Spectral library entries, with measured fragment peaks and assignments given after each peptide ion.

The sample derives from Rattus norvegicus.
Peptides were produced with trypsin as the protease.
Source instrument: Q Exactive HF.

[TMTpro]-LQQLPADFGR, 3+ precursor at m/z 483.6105
110.071  4 / 120.081  6 = immonium F
141.102  5 = int(PA-CO) / 158.092  3 = y1-NH3
169.097  3 = int(PA) / 175.119  7 = y1
195.655  4 / 197.128  2
215.114  3 = y2-NH3 / 240.098  5
284.124  9 = int(PAD) / 305.214  9 = cleaved tag
362.182  3 = y3-NH3 / 379.209  34 = y3
390.304  7 = a1 / 403.198  3
417.295  2 / 418.299  44 = b1
431.193  2 = int(PADF) / 435.325  11
451.320  2 / 494.236  9 = y4
518.362  6 = a2 / 545.354  2
546.357  59 = b2 / 563.384  10
565.273  14 = y5 / 567.310  2
602.294  2 / 645.299  6 = y6-NH3
646.421  10 = a3 / 657.389  2 = b3-NH3
662.326  100 = y6 / 673.413  2
674.416  46 = b3 / 775.410  5 = y7
787.500  3 = b4 / 898.499  3
1050.580  6 / 1147.632  6
How sure: secure

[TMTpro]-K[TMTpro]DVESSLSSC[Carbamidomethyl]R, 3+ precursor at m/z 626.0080
110.071  14 / 175.119  7 = y1
230.170  6 / 233.180  3
305.215  5 = cleaved tag / 323.225  11
388.288  2 / 451.321  4
476.234  3 / 692.408  2
709.330  2 = y6 / 796.362  9 = y7
852.544  8 = b2 / 925.405  5 = y8
1024.473  17 = y9 / 1080.656  3 = b4
1139.500  7 = y10 / 1254.718  4 = b6
1454.838  2 = b8 / 1483.701  3
1490.729  4 / 1537.716  8
1543.734  2 / 1547.746  8
1554.736  33 / 1561.760  5
1562.764  11 / 1565.775  8
1566.774  15 / 1571.800  3
1583.732  6 / 1589.755  2
1593.770  5 / 1646.848  6
1697.847  5 / 1701.864  12
1715.874  56 / 1719.887  100
1744.873  11 / 1876.011  65 = parent
How sure: secure

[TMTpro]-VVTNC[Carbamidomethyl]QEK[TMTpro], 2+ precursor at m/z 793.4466
138.055  3 / 175.119  4
204.087  2 / 230.171  12
232.177  3 / 233.181  5
246.156  8 / 305.215  14 = cleaved tag
323.225  3 / 376.288  11 = a1
388.288  4 / 404.283  26 = b1
451.320  15 = y1 / 503.352  15 = b2
580.363  6 = y2 / 604.400  5 = b3
708.421  5 = y3 / 718.443  6 = b4
729.400  3 / 784.931  7 = parent-NH3 2+
850.484  2 = a5 / 868.453  9 = y4
878.475  5 = b5 / 982.496  10 = y5
1006.531  6 = b6 / 1027.491  3
1083.544  14 = y6 / 1135.574  11 = b7
1153.590  3 / 1182.612  18 = y7
1281.680  7 / 1353.713  3
1356.724  7 / 1407.728  9
1410.734  2 / 1412.738  10
1424.747  59 / 1429.762  75
1585.888  100 = parent / 1810.070  5
How sure: secure